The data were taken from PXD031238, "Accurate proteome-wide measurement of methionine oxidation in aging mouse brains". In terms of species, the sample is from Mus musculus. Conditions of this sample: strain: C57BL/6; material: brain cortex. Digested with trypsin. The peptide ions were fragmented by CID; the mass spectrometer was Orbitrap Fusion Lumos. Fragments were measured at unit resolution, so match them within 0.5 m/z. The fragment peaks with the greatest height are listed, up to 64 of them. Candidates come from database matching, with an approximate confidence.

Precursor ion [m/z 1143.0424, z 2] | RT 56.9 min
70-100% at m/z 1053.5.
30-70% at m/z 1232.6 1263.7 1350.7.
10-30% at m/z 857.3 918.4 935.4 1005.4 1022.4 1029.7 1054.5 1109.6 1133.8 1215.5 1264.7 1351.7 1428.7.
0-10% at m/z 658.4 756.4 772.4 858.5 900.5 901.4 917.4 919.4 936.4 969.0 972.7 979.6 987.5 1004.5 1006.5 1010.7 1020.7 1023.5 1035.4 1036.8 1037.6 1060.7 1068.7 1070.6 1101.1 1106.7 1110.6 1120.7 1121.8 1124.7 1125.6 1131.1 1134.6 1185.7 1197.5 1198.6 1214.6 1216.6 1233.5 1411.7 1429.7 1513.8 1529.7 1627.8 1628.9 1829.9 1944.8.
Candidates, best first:
1. NILDSDNYSPIPVTSEETYK (firm, 99%)
Molecular formula: C100H153N23O38
Error: -1.9 ppm
From protein: Exocyst complex component 6B (Exoc6b, A6H5Z3)
Residues: 446-465
Fragment ions:
b6 658.4
y6 756.4
b7 772.4
y7 857.3
y7 iso1 858.5
b8-H2O 917.4
b8-NH3 918.4
b8-NH3 iso1 919.4
b8 935.4
b8 iso1 936.4
b9-H2O 1004.5
b9-NH3 1005.4
b9-NH3 iso1 1006.5
b9 1022.4
b9 iso1 1023.5
y18 2+ 1029.7
y9-H2O 1035.4
y9 1053.5
y9 iso1 1054.5
precursor-H2O 2+ 1133.8
b11-H2O 1214.6
b11-NH3 1215.5
b11-NH3 iso1 1216.6
b11 1232.6
b11 iso1 1233.5
y11 1263.7
y11 iso1 1264.7
y12 1350.7
y12 iso1 1351.7
b13-NH3 1411.7
b13 1428.7
b13 iso1 1429.7
y13 1513.8
b14 1529.7
y14 1627.8
y14 iso1 1628.9
y16 1829.9
y17 1944.8